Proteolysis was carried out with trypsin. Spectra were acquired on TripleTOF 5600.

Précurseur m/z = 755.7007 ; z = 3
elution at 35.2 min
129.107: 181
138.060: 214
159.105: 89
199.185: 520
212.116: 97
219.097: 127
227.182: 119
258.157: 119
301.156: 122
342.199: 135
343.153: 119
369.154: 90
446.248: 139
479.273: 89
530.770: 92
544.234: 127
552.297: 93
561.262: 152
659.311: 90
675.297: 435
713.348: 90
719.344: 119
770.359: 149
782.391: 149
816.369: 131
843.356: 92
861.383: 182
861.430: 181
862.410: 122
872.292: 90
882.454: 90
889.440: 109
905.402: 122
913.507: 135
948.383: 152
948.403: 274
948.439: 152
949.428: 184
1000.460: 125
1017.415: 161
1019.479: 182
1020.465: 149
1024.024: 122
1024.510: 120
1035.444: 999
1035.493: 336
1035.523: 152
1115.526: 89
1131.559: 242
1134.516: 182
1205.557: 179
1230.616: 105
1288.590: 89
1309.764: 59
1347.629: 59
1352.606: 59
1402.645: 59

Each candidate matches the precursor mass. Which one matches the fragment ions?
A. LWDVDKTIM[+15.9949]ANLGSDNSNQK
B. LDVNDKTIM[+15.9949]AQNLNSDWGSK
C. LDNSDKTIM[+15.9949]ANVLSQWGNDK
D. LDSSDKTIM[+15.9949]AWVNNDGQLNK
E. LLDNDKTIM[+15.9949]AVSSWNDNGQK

The answer is E, LLDNDKTIM[+15.9949]AVSSWNDNGQK. Per candidate, the matched b and y ions number 0 for A, 1 for B, 1 for C, 0 for D and 16 for E.

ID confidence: very strong, 99%
Fragment matches:
y9	1035.444
a2	199.185
y6	675.297
y8	948.403
b10	1131.559
y7	861.383
y10	1134.516
y11	1205.557
y9-H2O	1017.415
y5	561.262
b7-H2O	782.391
y4	446.248
b3	342.199
b8	913.507
y5-NH3	544.234
y16²⁺	905.402
b2	227.182
b11	1230.616
b9²⁺	530.770
y7-H2O	843.356
y12-CH4SO	1288.590
y12	1352.606